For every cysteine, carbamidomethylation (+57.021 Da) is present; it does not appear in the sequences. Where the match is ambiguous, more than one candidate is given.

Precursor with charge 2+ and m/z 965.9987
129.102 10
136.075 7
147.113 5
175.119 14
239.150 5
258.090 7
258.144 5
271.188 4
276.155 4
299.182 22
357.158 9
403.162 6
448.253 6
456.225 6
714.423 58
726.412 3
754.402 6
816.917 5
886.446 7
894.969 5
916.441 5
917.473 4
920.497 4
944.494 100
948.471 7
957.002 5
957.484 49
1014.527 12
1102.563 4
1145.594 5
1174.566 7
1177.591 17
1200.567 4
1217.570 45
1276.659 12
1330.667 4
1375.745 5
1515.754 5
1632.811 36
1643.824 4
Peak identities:
| m/z | ion |
|---|---|
| 714.423 | y6 |
| 957.484 | parent-NH3^2+ |
| 1217.570 | b11 |
| 1632.811 | y15 |
| 299.182 | b2 |
| 1177.591 | y11 |
| 175.119 | y1 |
| 1014.527 | y10 |
| 1276.659 | y12 |
| 357.158 | internal PCV |
| 886.446 | y16-NH3^2+ |
| 136.075 | immonium Y |
| 258.090 | internal PC |
| 456.225 | internal PCVV |
| 754.402 | b6 |
| 1375.745 | y13 |
| 816.917 | y15^2+ |
| 957.002 | parent-H2O^2+ |
| 1515.754 | b14 |
| 894.969 | y16^2+ |
| 917.473 | b7 |
| 1643.824 | b15 |
| 271.188 | a2 |
| 1102.563 | b10 |
| 1330.667 | b12 |
| 1200.567 | b11-NH3 |
| 726.412 | a6 |
Peptide: [+43.0058]-VRPCVVYGGADIGQQIR
Estimated probability: 99%
PTMs: carbamylation on the N-terminus | Calculated mass: 1929.9843 Da | Mass error: -0.8 ppm | Explained intensity: 68% | Order taken from the database: P3-C4, G8-A10, G13-Q14

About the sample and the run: Sample from Homo sapiens. Sample details: clinical group: histologically normal; time: fetal; material: heart; extract: basic reversed-phase peptide fractionation; method: basic reversed-phase fractionation, LTQ Orbitrap Elite; fraction: 03. The digestion used trypsin. Fragmentation technique: HCD.